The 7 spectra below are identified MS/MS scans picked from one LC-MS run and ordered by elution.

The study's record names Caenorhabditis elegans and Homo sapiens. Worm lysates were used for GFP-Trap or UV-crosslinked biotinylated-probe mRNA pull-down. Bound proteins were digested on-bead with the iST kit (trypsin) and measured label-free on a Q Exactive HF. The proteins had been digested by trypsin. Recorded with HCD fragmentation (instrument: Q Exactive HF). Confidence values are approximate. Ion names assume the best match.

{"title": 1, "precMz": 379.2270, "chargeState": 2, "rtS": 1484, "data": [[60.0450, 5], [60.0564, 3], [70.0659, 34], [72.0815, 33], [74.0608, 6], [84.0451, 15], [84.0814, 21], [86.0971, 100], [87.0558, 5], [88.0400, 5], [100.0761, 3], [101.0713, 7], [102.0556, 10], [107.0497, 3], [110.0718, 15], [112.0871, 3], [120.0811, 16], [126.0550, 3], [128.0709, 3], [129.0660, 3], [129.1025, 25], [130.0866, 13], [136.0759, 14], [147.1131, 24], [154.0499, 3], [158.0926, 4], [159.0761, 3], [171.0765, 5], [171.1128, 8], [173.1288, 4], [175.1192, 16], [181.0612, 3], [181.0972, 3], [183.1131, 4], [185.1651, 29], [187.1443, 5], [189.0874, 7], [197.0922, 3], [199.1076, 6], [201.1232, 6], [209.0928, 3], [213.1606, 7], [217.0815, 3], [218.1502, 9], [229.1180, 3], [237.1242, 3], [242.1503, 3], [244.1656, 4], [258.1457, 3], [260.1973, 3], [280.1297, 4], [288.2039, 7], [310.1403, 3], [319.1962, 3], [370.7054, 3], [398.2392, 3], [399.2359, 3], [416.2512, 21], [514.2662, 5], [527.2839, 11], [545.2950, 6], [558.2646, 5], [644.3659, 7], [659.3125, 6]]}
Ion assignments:
m/z 147.1131: y1
m/z 218.1502: y2
m/z 319.1962: y3
m/z 416.2512: y4
m/z 545.2950: y5
m/z 644.3659: y6
m/z 213.1606: b2
m/z 129.1025: y1-H2O
m/z 130.0866: y1-NH3
m/z 201.1232: y2-NH3
m/z 398.2392: y4-H2O
m/z 527.2839: y5-H2O
m/z 185.1651: a2
m/z 171.1128: internal-PT-CO
m/z 181.0972: internal-PT-H2O
m/z 199.1076: internal-PT
m/z 229.1180: internal-VE
m/z 70.0659: imm(P)
m/z 72.0815: imm(V)
m/z 74.0608: imm(T)
m/z 84.0451: imm(E-H2O)
m/z 84.0814: imm(K-NH3)
m/z 86.0971: imm(L/I)
m/z 102.0556: imm(E)
Likeliest peptide: IVEPTAK
P(correct): 99%
Formula: C34H60N8O11
Precursor neutral mass: 756.439 Da

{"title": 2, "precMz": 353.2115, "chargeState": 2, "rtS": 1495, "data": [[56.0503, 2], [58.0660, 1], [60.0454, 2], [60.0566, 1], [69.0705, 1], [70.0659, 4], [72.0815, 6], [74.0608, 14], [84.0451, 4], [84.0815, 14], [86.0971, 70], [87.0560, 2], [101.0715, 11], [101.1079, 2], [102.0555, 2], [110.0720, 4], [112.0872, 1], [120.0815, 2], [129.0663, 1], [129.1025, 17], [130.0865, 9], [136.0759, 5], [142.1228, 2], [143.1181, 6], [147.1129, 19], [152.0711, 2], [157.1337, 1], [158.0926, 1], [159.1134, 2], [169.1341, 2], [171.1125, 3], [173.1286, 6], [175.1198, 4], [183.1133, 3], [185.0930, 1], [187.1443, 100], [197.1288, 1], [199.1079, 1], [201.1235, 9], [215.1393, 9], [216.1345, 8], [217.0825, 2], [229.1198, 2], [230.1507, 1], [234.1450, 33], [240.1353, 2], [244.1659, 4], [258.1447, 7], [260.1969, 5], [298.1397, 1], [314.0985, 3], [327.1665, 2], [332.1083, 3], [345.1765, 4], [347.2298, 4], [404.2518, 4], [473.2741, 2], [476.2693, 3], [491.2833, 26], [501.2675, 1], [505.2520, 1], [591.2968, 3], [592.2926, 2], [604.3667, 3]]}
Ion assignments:
m/z 147.1129: y1
m/z 234.1450: y2
m/z 347.2298: y3
m/z 404.2518: y4
m/z 491.2833: y5
m/z 604.3667: y6
m/z 215.1393: b2
m/z 129.1025: y1-H2O
m/z 130.0865: y1-NH3
m/z 216.1345: y2-H2O
m/z 473.2741: y5-H2O
m/z 197.1288: b2-H2O
m/z 74.0608: a1
m/z 187.1443: a2
m/z 143.1181: internal-GI-CO
m/z 171.1125: internal-GI
m/z 173.1286: internal-LS-CO
m/z 183.1133: internal-LS-H2O
m/z 201.1235: internal-LS
m/z 240.1353: internal-LSG-H2O
m/z 258.1447: internal-LSG
m/z 345.1765: internal-SGIS
m/z 60.0454: imm(S)
m/z 84.0815: imm(K-NH3)
m/z 86.0971: imm(L/I)
m/z 101.1079: imm(K)
Likeliest peptide: TLSGISK
P(correct): 98%
Formula: C30H56N8O11
Precursor neutral mass: 704.408 Da

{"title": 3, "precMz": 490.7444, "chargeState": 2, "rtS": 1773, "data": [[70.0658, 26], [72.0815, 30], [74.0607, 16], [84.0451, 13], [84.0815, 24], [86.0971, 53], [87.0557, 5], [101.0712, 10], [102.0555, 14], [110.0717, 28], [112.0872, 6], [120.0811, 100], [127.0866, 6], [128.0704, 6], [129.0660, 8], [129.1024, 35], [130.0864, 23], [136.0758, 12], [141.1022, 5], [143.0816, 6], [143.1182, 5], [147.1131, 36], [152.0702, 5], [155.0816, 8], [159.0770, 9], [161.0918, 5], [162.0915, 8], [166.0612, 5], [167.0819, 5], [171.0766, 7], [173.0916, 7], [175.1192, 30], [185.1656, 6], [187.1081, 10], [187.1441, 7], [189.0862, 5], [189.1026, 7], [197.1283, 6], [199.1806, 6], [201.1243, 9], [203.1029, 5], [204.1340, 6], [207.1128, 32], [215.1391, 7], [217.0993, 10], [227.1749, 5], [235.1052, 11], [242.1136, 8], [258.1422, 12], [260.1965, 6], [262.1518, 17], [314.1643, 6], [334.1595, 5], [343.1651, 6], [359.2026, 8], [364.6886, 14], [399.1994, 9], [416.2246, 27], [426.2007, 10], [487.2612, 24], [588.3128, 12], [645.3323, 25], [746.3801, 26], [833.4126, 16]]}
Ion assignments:
m/z 175.1192: y1
m/z 262.1518: y2
m/z 359.2026: y3
m/z 416.2246: y4
m/z 487.2612: y5
m/z 588.3128: y6
m/z 645.3323: y7
m/z 746.3801: y8
m/z 833.4126: y9
m/z 235.1052: b2
m/z 399.1994: y4-NH3
m/z 314.1643: y7-H2O++
m/z 364.6886: y8-H2O++
m/z 217.0993: b2-H2O
m/z 207.1128: a2
m/z 101.0712: internal-AG-CO
m/z 127.0866: internal-GP-CO
m/z 129.0660: internal-AG
m/z 155.0816: internal-GP
m/z 159.0770: internal-TG
m/z 161.0918: internal-ST-CO
m/z 171.0766: internal-ST-H2O
m/z 173.0916: internal-TA
m/z 189.0862: internal-ST
m/z 242.1136: internal-GPS
m/z 70.0658: imm(P)
m/z 74.0607: imm(T)
m/z 112.0872: imm(R-NH3)
m/z 120.0811: imm(F)
Likeliest peptide: FSTGTAGPSR
P(correct): 99%
Formula: C41H65N13O15
Precursor neutral mass: 979.474 Da

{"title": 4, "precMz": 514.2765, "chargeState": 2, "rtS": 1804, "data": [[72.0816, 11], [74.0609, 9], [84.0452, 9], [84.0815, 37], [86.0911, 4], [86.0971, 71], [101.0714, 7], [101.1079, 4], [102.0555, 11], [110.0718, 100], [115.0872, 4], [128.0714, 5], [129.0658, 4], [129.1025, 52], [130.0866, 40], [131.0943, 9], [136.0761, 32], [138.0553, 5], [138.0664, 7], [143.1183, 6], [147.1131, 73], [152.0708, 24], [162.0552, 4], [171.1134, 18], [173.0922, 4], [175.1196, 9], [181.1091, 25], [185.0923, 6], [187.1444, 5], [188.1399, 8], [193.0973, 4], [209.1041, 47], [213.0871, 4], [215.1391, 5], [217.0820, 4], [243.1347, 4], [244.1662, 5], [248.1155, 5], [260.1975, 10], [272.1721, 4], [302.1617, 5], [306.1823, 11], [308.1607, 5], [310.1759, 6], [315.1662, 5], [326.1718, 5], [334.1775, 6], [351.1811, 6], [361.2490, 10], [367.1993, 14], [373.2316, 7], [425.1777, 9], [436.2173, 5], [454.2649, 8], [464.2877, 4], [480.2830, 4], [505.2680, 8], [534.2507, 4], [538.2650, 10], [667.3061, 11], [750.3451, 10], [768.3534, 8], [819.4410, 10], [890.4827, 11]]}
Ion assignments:
m/z 147.1131: y1
m/z 260.1975: y2
m/z 361.2490: y3
m/z 819.4410: y7
m/z 890.4827: y8
m/z 209.1041: b2
m/z 425.1777: b4
m/z 538.2650: b5
m/z 667.3061: b6
m/z 768.3534: b7
m/z 129.1025: y1-H2O
m/z 130.0866: y1-NH3
m/z 750.3451: b7-H2O
m/z 181.1091: a2
m/z 505.2680: precursor-H2O++
m/z 187.1444: internal-TL-CO
m/z 215.1391: internal-TL
m/z 217.0820: internal-SE
m/z 243.1347: internal-EI
m/z 74.0609: imm(T)
m/z 84.0452: imm(E-H2O)
m/z 84.0815: imm(K-NH3)
m/z 86.0971: imm(L/I)
m/z 101.1079: imm(K)
m/z 102.0555: imm(E)
m/z 110.0718: imm(H)
Likeliest peptide: HASEIETLK
P(correct): 99%
Formula: C44H74N12O16
Precursor neutral mass: 1026.538 Da

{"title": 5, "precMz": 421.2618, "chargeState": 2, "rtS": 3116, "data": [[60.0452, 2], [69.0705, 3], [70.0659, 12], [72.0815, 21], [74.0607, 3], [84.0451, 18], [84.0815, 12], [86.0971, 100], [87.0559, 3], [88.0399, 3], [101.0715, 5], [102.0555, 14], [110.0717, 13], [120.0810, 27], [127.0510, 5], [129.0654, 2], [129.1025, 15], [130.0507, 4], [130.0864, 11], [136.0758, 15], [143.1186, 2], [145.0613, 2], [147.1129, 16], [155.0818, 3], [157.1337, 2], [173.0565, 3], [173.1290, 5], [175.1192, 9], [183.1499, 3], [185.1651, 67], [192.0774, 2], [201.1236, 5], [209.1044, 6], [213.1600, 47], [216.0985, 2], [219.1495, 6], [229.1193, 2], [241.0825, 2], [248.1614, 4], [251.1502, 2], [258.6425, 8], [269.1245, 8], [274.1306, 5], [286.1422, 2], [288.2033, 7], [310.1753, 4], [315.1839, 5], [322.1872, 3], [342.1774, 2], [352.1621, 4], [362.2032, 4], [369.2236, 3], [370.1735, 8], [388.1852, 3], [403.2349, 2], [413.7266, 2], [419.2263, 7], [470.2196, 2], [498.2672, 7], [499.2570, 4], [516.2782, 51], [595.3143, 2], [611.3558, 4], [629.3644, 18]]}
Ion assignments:
m/z 147.1129: y1
m/z 248.1614: y2
m/z 362.2032: y3
m/z 419.2263: y4
m/z 516.2782: y5
m/z 258.6425: y5++
m/z 629.3644: y6
m/z 315.1839: y6++
m/z 213.1600: b2
m/z 129.1025: y1-H2O
m/z 130.0864: y1-NH3
m/z 498.2672: y5-H2O
m/z 499.2570: y5-NH3
m/z 611.3558: y6-H2O
m/z 185.1651: a2
m/z 155.0818: internal-PG
m/z 216.0985: internal-NT
m/z 269.1245: internal-PGN
m/z 370.1735: internal-PGNT
m/z 70.0659: imm(P)
m/z 72.0815: imm(V)
m/z 74.0607: imm(T)
m/z 84.0815: imm(K-NH3)
m/z 86.0971: imm(L/I)
m/z 87.0559: imm(N)
Likeliest peptide: IVIPGNTK
P(correct): 99%
Formula: C38H68N10O11
Precursor neutral mass: 840.509 Da

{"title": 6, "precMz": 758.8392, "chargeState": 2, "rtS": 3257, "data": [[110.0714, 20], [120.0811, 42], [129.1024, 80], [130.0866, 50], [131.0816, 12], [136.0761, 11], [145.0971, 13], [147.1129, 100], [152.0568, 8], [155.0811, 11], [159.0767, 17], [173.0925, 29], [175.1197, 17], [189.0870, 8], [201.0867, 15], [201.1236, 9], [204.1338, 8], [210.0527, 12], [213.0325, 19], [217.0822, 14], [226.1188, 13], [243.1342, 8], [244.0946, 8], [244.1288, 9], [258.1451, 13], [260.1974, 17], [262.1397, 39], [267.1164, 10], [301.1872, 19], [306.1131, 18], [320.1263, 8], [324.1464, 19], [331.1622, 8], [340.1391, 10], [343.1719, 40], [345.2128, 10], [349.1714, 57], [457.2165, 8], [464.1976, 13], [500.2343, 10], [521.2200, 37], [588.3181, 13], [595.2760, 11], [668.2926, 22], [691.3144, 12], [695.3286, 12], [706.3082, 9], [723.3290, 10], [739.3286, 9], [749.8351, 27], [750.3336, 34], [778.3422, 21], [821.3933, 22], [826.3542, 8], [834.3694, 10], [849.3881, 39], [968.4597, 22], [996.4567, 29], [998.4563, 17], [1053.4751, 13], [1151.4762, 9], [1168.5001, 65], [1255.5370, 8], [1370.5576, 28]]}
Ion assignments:
m/z 147.1129: y1
m/z 262.1397: y2
m/z 349.1714: y3
m/z 464.1976: y4
m/z 521.2200: y5
m/z 668.2926: y6
m/z 739.3286: y7
m/z 826.3542: y8
m/z 343.1719: b3
m/z 457.2165: b4
m/z 691.3144: b6
m/z 778.3422: b7
m/z 849.3881: b8
m/z 996.4567: b9
m/z 1053.4751: b10
m/z 1168.5001: b11
m/z 1255.5370: b12
m/z 1370.5576: b13
m/z 129.1024: y1-H2O
m/z 130.0866: y1-NH3
m/z 244.1288: y2-H2O
m/z 331.1622: y3-H2O
m/z 1151.4762: b11-NH3
m/z 821.3933: a8
m/z 968.4597: a9
m/z 749.8351: precursor-H2O++
m/z 750.3336: precursor-NH3++
m/z 131.0816: internal-SA-CO
m/z 159.0767: internal-SA
m/z 320.1263: internal-FGD
m/z 120.0811: imm(F)
Likeliest peptide: RADNSFSAFGDSDK
P(correct): 99%
Formula: C63H93N19O25
Precursor neutral mass: 1515.664 Da

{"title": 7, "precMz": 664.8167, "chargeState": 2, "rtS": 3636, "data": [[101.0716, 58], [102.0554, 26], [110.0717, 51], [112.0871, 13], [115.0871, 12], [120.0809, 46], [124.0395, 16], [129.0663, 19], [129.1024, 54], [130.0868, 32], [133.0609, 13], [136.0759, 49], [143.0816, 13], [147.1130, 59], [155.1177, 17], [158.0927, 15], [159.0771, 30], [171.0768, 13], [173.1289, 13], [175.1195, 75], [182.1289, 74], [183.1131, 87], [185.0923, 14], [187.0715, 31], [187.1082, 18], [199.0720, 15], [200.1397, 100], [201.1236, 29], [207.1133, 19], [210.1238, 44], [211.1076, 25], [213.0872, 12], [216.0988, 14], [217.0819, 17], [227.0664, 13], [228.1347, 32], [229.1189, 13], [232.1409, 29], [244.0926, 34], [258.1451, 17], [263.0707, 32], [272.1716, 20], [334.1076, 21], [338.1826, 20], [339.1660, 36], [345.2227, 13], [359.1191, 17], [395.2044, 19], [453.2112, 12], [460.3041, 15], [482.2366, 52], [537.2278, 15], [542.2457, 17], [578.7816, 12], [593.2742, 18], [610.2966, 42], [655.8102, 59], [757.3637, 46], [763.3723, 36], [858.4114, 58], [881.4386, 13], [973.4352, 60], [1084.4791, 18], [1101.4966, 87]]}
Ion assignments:
m/z 175.1195: y1
m/z 232.1409: y2
m/z 395.2044: y3
m/z 482.2366: y4
m/z 610.2966: y5
m/z 757.3637: y6
m/z 858.4114: y7
m/z 973.4352: y8
m/z 1101.4966: y9
m/z 228.1347: b2
m/z 158.0927: y1-NH3
m/z 593.2742: y5-NH3
m/z 1084.4791: y9-NH3
m/z 542.2457: y9-H2O++
m/z 210.1238: b2-H2O
m/z 211.1076: b2-NH3
m/z 338.1826: b3-H2O
m/z 339.1660: b3-NH3
m/z 453.2112: b4-H2O
m/z 101.0716: a1
m/z 200.1397: a2
m/z 655.8102: precursor-H2O++
m/z 199.0720: internal-DT-H2O
m/z 216.0988: internal-QS
m/z 217.0819: internal-DT
m/z 244.0926: internal-QD
m/z 112.0871: imm(R-NH3)
m/z 120.0809: imm(F)
m/z 136.0759: imm(Y)
Likeliest peptide: QVQDTFQSYGR
P(correct): 99%
Formula: C57H85N17O20
Precursor neutral mass: 1327.619 Da